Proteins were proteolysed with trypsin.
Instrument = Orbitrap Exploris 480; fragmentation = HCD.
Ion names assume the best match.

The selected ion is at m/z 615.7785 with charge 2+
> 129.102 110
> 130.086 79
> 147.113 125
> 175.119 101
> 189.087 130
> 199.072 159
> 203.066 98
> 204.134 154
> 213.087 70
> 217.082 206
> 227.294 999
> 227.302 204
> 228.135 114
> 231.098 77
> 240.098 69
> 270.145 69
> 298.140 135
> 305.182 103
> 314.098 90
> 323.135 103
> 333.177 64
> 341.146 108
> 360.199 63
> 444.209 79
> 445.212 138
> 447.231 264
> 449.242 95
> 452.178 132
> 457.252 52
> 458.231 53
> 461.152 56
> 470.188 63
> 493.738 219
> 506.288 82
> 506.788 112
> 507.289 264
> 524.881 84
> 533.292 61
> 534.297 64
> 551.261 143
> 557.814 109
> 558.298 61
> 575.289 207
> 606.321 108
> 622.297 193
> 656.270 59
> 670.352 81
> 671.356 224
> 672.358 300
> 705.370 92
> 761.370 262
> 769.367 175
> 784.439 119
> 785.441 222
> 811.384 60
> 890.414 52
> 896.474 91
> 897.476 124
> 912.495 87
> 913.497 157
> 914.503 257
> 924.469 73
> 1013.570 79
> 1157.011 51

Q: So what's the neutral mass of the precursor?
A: Computed: 1229.542 Da. Method: (m/z − 1.00728) × 2.

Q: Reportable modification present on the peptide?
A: Yes, it carries cyclisation to pyroglutamate on the N-terminus.

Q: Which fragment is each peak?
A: y1 = 175.119, b2 = 240.098, b3-H2O = 323.135, b3 = 341.146, y3 = 360.199, y4 = 447.231, b4-H2O = 452.178, b4 = 470.188, y9-H2O 2+ = 551.261, y5 = 575.289, b5 = 656.270, y6 = 761.370, y7 = 890.414

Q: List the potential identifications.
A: [-17.0265]-QQTEWQSGQR
Est. probability: 0.99

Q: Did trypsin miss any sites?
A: Missed cleavages: none.

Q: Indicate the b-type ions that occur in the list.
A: b2, b3, b4 and b5.